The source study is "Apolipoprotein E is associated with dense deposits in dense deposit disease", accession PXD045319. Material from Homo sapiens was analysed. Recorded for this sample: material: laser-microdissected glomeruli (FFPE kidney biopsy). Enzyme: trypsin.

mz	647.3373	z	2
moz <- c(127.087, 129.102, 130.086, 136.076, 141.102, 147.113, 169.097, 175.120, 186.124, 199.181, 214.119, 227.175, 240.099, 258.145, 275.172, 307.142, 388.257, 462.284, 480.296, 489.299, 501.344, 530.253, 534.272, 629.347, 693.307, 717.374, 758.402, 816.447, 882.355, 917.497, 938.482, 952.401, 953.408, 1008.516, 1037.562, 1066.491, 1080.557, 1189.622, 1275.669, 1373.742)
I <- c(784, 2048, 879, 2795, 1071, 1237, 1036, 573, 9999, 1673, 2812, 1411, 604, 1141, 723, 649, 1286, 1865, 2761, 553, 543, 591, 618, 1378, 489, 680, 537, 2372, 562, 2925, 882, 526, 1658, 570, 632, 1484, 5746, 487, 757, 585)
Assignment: NVYTGEEILQK
Conf.: very high
Modified residues: none; Molecular formula: C57H92N14O20; Error: -0.9 ppm; Explained intensity: 63%; Bond coverage: 7 of 10; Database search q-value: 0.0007; Order not shown by the fragments: N1-V2, G5-E7
Fragment matches:
129.10: y1-H2O
130.09: y1-NH3
136.08: imm Y
147.11: y1
186.12: a2
199.18: int. IL-CO
214.12: b2
227.18: int. IL
258.15: y2-NH3
275.17: y2
388.26: y3
501.34: y4
816.45: y7
917.50: y8
1080.56: y9